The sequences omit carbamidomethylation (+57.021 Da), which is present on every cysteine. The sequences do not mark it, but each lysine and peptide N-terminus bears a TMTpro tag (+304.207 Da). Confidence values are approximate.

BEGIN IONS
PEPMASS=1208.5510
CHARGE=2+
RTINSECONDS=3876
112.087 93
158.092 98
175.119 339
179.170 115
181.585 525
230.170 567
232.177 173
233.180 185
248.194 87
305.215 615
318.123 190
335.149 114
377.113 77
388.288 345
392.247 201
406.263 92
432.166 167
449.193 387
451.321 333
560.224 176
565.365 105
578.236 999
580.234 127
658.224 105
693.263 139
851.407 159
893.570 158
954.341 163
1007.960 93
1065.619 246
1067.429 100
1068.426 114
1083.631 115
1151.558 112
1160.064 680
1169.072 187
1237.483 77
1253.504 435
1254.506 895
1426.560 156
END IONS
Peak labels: 175.119 y1 +R; 335.149 y2 +C; 449.193 y3 +N; 578.236 y4 +E; 693.263 y5 +D; 954.341 y7 +CT; 1067.429 y8 +I; 1253.504 y9 +W; 392.247 b1 +S; 158.092 y1-NH3; 318.123 y2-NH3; 432.166 y3-NH3; 560.224 y4-H2O; 893.570 b3-H3PO4; 1065.619 b5-H3PO4; 377.113 int. CTD; 112.087 immonium R-NH3; 305.215 whole tag; 1068.426 y8 13C
Best match: SKS(ph)GDWICTDENCR
P(correct): 0.98
Modifications: phosphorylation on S3
Monoisotopic mass: 2415.0845 Da
Explained intensity: 48%
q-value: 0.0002
Neutral mass: 2415.087 Da
Order taken from the database: K2-D5, C8-T9

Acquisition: The sample material stems from Plasmodium falciparum 3D7. Conditions of this sample: strain: 3D7; material: schizonts; treatment: compound 2 for 2 h then washout for 15 min; extract: phosphopeptides (SMOAC TiO2 and Fe-NTA), high pH reversed-phase fraction; tmt mix: PKG-GFP control, pkg T695A and pkg T695E lines (rapamycin treated), 3 biological x 2 technical replicates; fraction: 4. Proteolysis: trypsin. MS instrument: Orbitrap Eclipse | fragmentation: HCD.